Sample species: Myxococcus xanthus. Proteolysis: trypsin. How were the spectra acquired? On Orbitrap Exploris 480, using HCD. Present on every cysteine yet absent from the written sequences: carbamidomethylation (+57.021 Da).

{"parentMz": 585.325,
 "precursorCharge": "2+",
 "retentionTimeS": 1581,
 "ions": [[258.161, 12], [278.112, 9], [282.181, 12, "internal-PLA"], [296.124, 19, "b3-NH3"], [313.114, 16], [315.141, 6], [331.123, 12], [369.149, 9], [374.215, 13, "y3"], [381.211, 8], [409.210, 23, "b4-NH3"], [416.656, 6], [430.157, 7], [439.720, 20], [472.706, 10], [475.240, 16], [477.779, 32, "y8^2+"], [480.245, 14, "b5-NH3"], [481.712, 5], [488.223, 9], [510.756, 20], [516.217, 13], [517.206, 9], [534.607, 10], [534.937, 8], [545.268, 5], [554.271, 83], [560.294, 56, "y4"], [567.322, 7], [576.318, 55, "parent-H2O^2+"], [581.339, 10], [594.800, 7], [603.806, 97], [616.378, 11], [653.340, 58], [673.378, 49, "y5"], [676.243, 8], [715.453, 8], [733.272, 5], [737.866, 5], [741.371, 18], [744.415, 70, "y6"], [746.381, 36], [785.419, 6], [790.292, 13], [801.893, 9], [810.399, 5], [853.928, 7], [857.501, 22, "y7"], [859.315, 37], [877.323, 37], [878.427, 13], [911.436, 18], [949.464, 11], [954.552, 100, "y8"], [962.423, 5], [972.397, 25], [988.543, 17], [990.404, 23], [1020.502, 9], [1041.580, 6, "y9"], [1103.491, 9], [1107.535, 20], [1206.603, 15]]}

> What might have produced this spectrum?
QSPLALWQAR - near certain, 99%

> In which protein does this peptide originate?
Porphobilinogen deaminase (hemC, Q1D8Z8), residues 11 to 20.

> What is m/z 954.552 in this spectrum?
m/z 954.552 is labelled y8, which refers to the last 8 residues (PLALWQAR), charge 1+.